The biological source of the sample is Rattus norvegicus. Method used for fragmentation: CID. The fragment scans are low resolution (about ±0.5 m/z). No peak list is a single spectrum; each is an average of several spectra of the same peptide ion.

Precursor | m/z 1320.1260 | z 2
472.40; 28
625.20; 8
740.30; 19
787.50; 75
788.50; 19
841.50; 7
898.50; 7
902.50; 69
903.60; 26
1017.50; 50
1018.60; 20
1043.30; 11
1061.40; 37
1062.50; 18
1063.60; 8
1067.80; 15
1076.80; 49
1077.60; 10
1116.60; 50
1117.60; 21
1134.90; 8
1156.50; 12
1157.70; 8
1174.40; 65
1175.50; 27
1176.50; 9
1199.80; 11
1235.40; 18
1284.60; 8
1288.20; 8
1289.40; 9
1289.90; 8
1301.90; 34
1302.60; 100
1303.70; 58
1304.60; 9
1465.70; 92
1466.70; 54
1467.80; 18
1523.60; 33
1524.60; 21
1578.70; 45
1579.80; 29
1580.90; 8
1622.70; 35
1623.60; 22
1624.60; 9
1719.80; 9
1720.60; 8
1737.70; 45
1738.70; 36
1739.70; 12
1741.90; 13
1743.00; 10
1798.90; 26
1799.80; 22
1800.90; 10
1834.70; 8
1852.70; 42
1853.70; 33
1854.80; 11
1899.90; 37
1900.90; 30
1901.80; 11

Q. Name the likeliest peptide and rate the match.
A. GLAMDHDTGYIYWVDDSLDLIAR (prob. 99%)

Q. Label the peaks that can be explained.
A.
472.40	y4
787.50	y7 +SLD
902.50	y8 +D
1017.50	y9 +D
1116.60	y10 +V
1302.60	y11 +W
1465.70	y12 +Y
1578.70	y13 +I
1741.90	y14 +Y
1798.90	y15 +G
1899.90	y16 +T
1076.80	y18^2+ +HD
1199.80	y20^2+ +MD
625.20	b6
740.30	b7 +D
841.50	b8 +T
898.50	b9 +G
1061.40	b10 +Y
1174.40	b11 +I
1523.60	b13 +YW
1622.70	b14 +V
1737.70	b15 +D
1852.70	b16 +D
1284.60	y11-H2O
1043.30	b10-H2O
1156.50	b11-H2O
1719.80	b15-H2O
1834.70	b16-H2O
788.50	y7 isotope
903.60	y8 isotope
1018.60	y9 isotope
1062.50	b10 isotope
1117.60	y10 isotope
1157.70	b11-H2O isotope
1175.50	b11 isotope
1303.70	y11 isotope
1466.70	y12 isotope
1524.60	b13 isotope
1579.80	y13 isotope
1623.60	b14 isotope
1738.70	b15 isotope
1743.00	y14 isotope
1799.80	y15 isotope
1853.70	b16 isotope
1900.90	y16 isotope

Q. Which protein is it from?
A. Low-density lipoprotein receptor-related protein 2 (Lrp2, P98158), residues 2239 to 2261.

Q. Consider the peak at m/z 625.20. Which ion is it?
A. Ion b6 is the peak at m/z 625.20: the first 6 residues (GLAMDH), charge 1+.

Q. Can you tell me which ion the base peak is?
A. Peak m/z 1302.60 -> y11: the last 11 residues (WVDDSLDLIAR), charge 1+.